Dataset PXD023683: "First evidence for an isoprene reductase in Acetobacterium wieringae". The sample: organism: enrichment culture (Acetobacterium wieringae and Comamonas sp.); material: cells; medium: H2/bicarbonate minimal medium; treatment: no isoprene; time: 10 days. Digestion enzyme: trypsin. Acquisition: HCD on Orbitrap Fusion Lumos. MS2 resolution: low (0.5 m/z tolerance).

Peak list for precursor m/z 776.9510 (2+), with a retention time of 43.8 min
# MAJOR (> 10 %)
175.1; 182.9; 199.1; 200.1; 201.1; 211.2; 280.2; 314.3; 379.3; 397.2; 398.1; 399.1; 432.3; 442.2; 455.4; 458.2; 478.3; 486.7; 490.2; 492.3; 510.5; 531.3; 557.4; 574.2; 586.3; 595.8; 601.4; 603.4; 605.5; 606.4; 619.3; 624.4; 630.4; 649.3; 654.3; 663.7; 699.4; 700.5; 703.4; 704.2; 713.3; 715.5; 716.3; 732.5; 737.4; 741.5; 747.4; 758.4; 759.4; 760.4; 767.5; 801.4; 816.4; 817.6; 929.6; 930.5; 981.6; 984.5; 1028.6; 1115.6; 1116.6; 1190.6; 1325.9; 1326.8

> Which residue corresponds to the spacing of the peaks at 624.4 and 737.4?
The residue matching the gap of 113.0 is leucine or isoleucine (L/I), residue mass 113.1.

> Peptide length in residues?
15 residues long.

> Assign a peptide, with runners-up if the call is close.
#1 NLPLSVIIGDVDGLK	0.99

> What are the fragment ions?
432.3 y4, 531.3 y5 +V, 703.4 y7 +GD, 816.4 y8 +I, 929.6 y9 +I, 1028.6 y10 +V, 1115.6 y11 +S, 1325.9 y13 +PL, 663.7 y13(2+), 624.4 b6, 737.4 b7 +I, 211.2 b2-17, 606.4 b6-18, 200.1 a2, 704.2 y7 iso1, 817.6 y8 iso1, 930.5 y9 iso1, 1116.6 y11 iso1, 1326.8 y13 iso1

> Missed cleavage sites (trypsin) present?
There are none.

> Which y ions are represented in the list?
y4, y5, y7, y8, y9, y10, y11 and y13.

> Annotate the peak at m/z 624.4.
m/z: 624.4 | Ion: b6 | Description: the first 6 residues (NLPLSV), charge 1+